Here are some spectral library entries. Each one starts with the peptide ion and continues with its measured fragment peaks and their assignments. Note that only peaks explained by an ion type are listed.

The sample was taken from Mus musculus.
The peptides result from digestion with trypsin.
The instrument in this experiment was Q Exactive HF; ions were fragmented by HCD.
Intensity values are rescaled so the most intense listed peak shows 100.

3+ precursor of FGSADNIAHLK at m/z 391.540
[110.072:14] (immonium H)
[120.081:100] (immonium F)
[129.102:18] (y1-18)
[130.086:12] (y1-17)
[131.081:5] (internal-SA-28)
[147.113:21] (y1)
[159.077:5] (internal-SA)
[177.102:6] (a2)
[205.096:5] (b2)
[209.103:9] (internal-AH)
[251.150:5] (internal-HL)
[260.198:6] (y2)
[322.188:7] (internal-IAH)
[397.259:6] (y3)
[468.294:16] (y4)
[581.381:5] (y5)
[695.421:5] (y6)
[810.451:6] (y7)
Confidence: 0.99

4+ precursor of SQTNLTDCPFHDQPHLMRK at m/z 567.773
[104.053:19] (immonium M)
[110.072:38] (immonium H)
[120.081:25] (immonium F)
[129.102:44] (y1-18)
[130.086:25] (y1-17)
[147.113:53] (y1)
[199.072:21] (b2-17)
[216.098:100] (b2)
[581.304:29] (y9(2+))
[703.362:45] (y11(2+))
[754.868:31] (y12(2+))
[755.367:38] (y12(2+) isotope)
[781.457:21] (y6)
[812.381:26] (y13(2+))
[812.884:29] (y13(2+) isotope)
[862.903:50] (y14(2+))
[919.444:23] (y15(2+))
Confidence: 0.99

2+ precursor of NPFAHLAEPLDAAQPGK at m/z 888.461
[110.072:15] (immonium H)
[120.081:12] (immonium F)
[129.103:19] (y1-18)
[130.087:15] (y1-17)
[147.113:29] (y1)
[301.187:100] (y3)
[412.222:11] (y4-17)
[430.214:12] (b4)
[567.271:14] (b5)
[571.322:12] (y6)
[603.308:13] (b11(2+))
[638.824:13] (b12(2+))
[680.355:15] (b6)
[751.392:13] (b7)
[879.444:13] (p-18(2+))
[879.947:16] (p-17(2+))
[880.434:37] (b8)
[896.480:24] (y9)
[1025.517:11] (y10)
[1096.558:26] (y11)
[1205.594:11] (b11)
[1209.655:16] (y12)
[1346.703:18] (y13)
[1475.720:33] (b14)
Confidence: 0.99